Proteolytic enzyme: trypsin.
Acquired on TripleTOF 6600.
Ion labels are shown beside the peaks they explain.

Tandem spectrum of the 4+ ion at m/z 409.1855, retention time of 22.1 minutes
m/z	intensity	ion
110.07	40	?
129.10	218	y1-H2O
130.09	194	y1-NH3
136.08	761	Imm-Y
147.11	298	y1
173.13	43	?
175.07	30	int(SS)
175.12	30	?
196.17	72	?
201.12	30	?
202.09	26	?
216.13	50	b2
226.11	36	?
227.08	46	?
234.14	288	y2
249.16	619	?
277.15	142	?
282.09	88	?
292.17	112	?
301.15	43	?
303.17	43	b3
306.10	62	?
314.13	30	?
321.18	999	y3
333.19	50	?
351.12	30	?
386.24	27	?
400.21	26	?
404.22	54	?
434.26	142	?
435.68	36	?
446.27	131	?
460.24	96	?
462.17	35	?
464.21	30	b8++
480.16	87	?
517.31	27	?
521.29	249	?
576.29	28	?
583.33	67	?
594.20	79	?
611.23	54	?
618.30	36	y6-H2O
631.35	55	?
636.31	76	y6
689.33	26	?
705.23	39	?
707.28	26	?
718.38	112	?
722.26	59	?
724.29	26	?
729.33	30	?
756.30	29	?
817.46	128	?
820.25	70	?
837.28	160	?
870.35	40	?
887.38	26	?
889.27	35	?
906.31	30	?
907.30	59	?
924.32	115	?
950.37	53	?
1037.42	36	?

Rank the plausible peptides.
KSSYMQDSAIDSSSK
Conf.: high

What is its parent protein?
Tyrosine-protein phosphatase non-receptor type 13 (PTPN13, Q12923, Homo sapiens), residues 1202 to 1216.

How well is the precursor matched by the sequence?
m/z calculated: 409.1898. Resulting error: -10.5 ppm.